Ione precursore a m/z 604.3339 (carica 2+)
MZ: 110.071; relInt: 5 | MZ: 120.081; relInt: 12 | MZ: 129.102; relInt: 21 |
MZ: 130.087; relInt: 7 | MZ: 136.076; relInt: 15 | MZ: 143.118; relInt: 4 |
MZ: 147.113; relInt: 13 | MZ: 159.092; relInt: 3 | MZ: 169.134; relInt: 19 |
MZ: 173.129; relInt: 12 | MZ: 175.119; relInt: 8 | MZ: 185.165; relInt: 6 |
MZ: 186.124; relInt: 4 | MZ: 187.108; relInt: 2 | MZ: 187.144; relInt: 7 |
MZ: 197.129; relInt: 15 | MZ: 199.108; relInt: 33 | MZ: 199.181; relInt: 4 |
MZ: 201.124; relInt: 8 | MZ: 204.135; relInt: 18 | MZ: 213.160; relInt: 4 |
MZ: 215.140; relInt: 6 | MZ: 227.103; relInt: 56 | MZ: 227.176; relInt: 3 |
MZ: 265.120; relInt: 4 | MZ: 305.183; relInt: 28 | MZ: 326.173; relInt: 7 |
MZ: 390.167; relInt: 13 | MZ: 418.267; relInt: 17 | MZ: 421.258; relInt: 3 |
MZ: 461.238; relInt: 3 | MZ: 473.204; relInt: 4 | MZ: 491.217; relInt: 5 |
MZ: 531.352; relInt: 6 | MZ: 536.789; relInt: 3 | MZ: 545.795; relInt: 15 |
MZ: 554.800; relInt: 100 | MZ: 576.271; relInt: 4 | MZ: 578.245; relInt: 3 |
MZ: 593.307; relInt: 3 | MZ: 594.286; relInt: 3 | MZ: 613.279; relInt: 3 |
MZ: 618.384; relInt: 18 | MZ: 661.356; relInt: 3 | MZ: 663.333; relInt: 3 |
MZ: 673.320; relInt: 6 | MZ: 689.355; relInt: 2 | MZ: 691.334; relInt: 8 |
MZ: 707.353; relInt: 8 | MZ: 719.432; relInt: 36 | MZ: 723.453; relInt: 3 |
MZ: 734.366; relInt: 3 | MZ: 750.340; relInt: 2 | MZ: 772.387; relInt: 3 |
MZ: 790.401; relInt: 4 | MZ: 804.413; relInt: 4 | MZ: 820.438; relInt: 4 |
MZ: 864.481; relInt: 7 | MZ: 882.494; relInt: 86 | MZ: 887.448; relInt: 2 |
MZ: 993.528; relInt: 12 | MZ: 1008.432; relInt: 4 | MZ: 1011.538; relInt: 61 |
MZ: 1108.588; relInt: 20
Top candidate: VPEYTSLLTGK
Confidence in the match: very high, 99%
PTMs: none
Calculated monoisotopic mass: 1206.6496 Da
Precursor mass error: +3.0 ppm
Intensity explained: 86%
Backbone bonds with an ion: 10 of 10
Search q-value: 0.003
Observed mass: 1206.653 Da
Order not fixed by the main ion series: none
Matched peaks:
y1-H2O	129.102
y1-NH3	130.087
Imm-Y	136.076
y1	147.113
a2	169.134
int. SL-CO	173.129
y2-H2O	186.124
y2-NH3	187.108
int. LT-CO	187.144
b2	197.129
int. PE-CO	199.108
int. LL-CO	199.181
int. SL	201.124
y2	204.135
int. LT	215.140
int. PE	227.103
int. LL	227.176
int. YT	265.120
y3	305.183
b3	326.173
int. PEY	390.167
y4	418.267
int. PEYT	491.217
y5	531.352
y10-H2O(2+)	545.795
y10(2+)	554.800
int. PEYTS	578.245
y6	618.384
int. PEYTSL	691.334
y7	719.432
b7-H2O	772.387
b7	790.401
y8-H2O	864.481
y8	882.494
y9-H2O	993.528
y9	1011.538
y10	1108.588

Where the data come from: The digesting enzyme was trypsin. Instrument: Orbitrap Fusion Lumos.